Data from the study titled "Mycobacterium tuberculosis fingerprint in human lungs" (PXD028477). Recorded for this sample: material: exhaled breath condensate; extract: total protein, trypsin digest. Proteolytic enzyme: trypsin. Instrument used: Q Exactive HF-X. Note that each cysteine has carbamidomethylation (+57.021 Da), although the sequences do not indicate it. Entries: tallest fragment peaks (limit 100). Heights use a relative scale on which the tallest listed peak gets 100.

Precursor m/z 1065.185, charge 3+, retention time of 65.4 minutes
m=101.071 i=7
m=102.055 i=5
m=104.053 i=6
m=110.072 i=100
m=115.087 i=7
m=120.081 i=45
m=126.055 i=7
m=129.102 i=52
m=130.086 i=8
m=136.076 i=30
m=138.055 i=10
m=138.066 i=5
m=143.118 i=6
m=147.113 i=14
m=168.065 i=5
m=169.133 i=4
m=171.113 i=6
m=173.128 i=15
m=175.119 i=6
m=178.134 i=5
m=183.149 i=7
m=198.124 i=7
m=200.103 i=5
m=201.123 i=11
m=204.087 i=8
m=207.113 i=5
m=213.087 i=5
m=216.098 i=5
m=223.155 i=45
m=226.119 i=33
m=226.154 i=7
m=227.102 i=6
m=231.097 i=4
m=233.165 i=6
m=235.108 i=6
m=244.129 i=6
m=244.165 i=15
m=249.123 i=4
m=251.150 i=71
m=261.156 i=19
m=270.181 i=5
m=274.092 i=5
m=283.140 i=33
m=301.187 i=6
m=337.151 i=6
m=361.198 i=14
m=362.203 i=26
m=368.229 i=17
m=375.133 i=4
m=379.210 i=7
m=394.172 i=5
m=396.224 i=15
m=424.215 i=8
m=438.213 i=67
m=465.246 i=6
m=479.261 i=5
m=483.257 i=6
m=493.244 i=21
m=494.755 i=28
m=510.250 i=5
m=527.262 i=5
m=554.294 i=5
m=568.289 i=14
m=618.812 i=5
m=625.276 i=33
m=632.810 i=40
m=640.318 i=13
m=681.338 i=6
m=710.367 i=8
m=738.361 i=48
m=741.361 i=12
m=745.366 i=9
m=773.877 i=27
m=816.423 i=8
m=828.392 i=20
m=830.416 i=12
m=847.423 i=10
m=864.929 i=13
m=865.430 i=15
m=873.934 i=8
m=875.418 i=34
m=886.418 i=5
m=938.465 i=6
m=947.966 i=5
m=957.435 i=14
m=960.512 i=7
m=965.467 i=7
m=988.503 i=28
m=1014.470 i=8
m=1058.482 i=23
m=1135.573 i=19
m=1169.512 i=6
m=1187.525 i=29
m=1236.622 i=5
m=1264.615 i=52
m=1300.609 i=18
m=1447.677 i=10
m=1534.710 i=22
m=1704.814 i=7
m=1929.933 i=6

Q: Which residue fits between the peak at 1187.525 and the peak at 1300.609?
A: Observed difference: 113.084. Matching residue: leucine or isoleucine (L/I). Residue mass: 113.084.

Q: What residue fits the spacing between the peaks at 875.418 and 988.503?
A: The gap amounts to 113.085; the matching residue is leucine or isoleucine (L/I) at residue mass 113.084.

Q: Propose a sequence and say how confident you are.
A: HLQMDIHIFEPQGISFLETESTFMTNK
Certainty: firm, 99%
Close rivals: none in contention

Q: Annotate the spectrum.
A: 147.113 -> y1+ | 261.156 -> y2+ | 362.203 -> y3+ | 493.244 -> y4+ | 640.318 -> y5+ | 741.361 -> y6+ | 828.392 -> y7+ | 957.435 -> y8+ | 1058.482 -> y9+ | 1187.525 -> y10+ | 1300.609 -> y11+ | 1447.677 -> y12+ | 1534.710 -> y13+ | 1704.814 -> y15+ | 1929.933 -> y17+ | 965.467 -> y17++ | 251.150 -> b2+ | 379.210 -> b3+ | 510.250 -> b4+ | 625.276 -> b5+ | 738.361 -> b6+ | 875.418 -> b7+ | 438.213 -> b7++ | 988.503 -> b8+ | 494.755 -> b8++ | 1135.573 -> b9+ | 568.289 -> b9++ | 1264.615 -> b10+ | 632.810 -> b10++ | 681.338 -> b11++ | 745.366 -> b12++ | 773.877 -> b13++ | 830.416 -> b14++ | 873.934 -> b15++ | 129.102 -> y1-H2O+ | 130.086 -> y1-NH3+ | 244.129 -> y2-NH3+ | 1169.512 -> y10-H2O+ | 361.198 -> b3-H2O+ | 864.929 -> b15-H2O++ | 865.430 -> b15-NH3++ | 938.465 -> b16-H2O++ | 223.155 -> a2+ | 710.367 -> a6+ | 847.423 -> a7+ | 960.512 -> a8+ | 1236.622 -> a10+ | 143.118 -> internal GI-CO | 171.113 -> internal GI | 173.128 -> internal IS-CO | 198.124 -> internal PQ-CO | 201.123 -> internal IS | 207.113 -> internal SF-CO | 213.087 -> internal ET-H2O | 216.098 -> internal TN | 226.119 -> internal PQ | 227.102 -> internal EP | 231.097 -> internal ET | 235.108 -> internal SF | 249.123 -> internal TF | 283.140 -> internal PQG | 375.133 -> internal QMD | 396.224 -> internal PQGI | 479.261 -> internal DIHI | 483.257 -> internal PQGIS | 527.262 -> internal HIFE | 101.071 -> imm. Q | 102.055 -> imm. E | 104.053 -> imm. M | 110.072 -> imm. H | 120.081 -> imm. F

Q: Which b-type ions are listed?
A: b2, b3, b4, b5, b6, b7, b8, b9, b10, b11, b12, b13, b14 and b15.

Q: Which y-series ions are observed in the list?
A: y1, y2, y3, y4, y5, y6, y7, y8, y9, y10, y11, y12, y13, y15 and y17.